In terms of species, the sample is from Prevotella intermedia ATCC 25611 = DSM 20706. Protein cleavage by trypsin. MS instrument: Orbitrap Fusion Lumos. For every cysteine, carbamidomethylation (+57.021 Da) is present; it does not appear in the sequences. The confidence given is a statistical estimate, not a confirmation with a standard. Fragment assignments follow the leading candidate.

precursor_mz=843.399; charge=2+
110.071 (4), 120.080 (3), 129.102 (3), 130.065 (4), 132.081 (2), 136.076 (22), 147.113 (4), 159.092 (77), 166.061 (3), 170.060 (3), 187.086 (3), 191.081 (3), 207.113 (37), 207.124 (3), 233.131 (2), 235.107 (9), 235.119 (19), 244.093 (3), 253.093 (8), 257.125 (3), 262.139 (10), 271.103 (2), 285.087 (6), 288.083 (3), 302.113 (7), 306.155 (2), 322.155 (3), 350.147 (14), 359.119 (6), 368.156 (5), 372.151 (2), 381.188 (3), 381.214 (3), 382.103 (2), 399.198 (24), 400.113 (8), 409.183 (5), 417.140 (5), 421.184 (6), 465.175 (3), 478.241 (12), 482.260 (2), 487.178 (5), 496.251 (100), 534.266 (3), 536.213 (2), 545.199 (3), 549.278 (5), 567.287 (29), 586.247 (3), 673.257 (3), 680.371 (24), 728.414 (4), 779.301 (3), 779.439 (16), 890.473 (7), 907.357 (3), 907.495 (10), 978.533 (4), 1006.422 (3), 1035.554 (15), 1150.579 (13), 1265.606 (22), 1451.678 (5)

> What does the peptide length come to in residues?
Residues: 15.

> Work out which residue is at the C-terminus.
K = lysine.

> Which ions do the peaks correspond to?
| m/z | ion |
|---|---|
| 110.07 | imm H |
| 129.10 | y1-H2O |
| 136.08 | imm Y |
| 147.11 | y1 |
| 159.09 | imm W |
| 207.11 | a2 |
| 207.12 | internal PH-CO |
| 235.11 | b2 |
| 235.12 | internal PH |
| 244.09 | internal DGA |
| 253.09 | internal HD |
| 257.13 | internal GAQ |
| 262.14 | y2 |
| 288.08 | internal DDG |
| 302.11 | internal WD |
| 306.16 | internal APH |
| 322.16 | internal YW-CO |
| 350.15 | internal YW |
| 359.12 | internal DDGA |
| 372.15 | internal DGAQ |
| 381.19 | y3-H2O |
| 381.21 | y7-H2O²⁺ |
| 399.20 | y3 |
| 417.14 | internal WDD |
| 421.18 | b3 |
| 465.18 | internal YWD |
| 478.24 | y4-H2O |
| 496.25 | y4 |
| 536.21 | b4 |
| 549.28 | y5-H2O |
| 567.29 | y5 |
| 680.37 | y6 |
| 779.30 | b7 |
| 779.44 | y7 |
| 890.47 | y8-NH3 |
| 907.36 | b8 |
| 907.50 | y8 |
| 978.53 | y9 |
| 1006.42 | b9 |
| 1035.55 | y10 |
| 1150.58 | y11 |
| 1265.61 | y12 |
| 1451.68 | y13 |

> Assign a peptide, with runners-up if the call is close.
1) AYWDDGAQVLAPHDK, 99%

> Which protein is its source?
Phosphoglucomutase (PIOMA14_II_0795, A0A0S3UPC1), residues 204 to 218; number of other genes with the same peptide: 9.

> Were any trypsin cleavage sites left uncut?
Zero missed sites.